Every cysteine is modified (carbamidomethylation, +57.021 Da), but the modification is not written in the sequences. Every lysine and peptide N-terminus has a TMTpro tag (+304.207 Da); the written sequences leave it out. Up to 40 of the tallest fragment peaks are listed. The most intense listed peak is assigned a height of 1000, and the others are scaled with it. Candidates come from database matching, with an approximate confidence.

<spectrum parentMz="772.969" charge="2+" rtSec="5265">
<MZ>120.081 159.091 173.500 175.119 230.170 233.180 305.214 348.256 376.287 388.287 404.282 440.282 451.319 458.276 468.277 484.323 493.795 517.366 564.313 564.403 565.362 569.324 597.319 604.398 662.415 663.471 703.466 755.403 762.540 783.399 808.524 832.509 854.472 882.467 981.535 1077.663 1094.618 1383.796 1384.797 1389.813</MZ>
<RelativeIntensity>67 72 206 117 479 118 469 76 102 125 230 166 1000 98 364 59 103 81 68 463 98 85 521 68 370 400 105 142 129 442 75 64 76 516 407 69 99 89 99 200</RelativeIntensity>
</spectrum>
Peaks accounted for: 159.091 -> imm(W) | 305.214 -> whole tag | 440.282 -> a1+ | 451.319 -> y1+ | 468.277 -> b1+ | 564.403 -> y2+ | 569.324 -> a2+ | 597.319 -> b2+ | 663.471 -> y3+ | 755.403 -> a3+ | 762.540 -> y4+ | 783.399 -> b3+ | 854.472 -> a4+ | 882.467 -> b4+ | 981.535 -> b5+ | 1077.663 -> y6+ | 1094.618 -> b6+
ID: YEWVVIK - 99%
Modified residues: only the fixed ones
Chemical formula: C63[13C]14H119N11[15N]4O17
Monoisotopic mass: 1543.9259 Da
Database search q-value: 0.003
From protein: TBC1 domain family member 24 (Tbc1d24, A0A0G2K5B0)
Probably mixed in: VLSVETALSIQAHPNK, 3+, precursor 772.46. Ions: 517.366 -> b2+ | 565.362 -> y2+ | 604.398 -> b3+ | 662.415 -> y3+ | 703.466 -> b4+ | 832.509 -> b5+

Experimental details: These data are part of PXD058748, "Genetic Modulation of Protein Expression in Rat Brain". Origin (species): Rattus norvegicus. Sample details: material: whole brain. The sample was digested using trypsin. The instrument was Orbitrap Fusion, and the fragmentation method was HCD.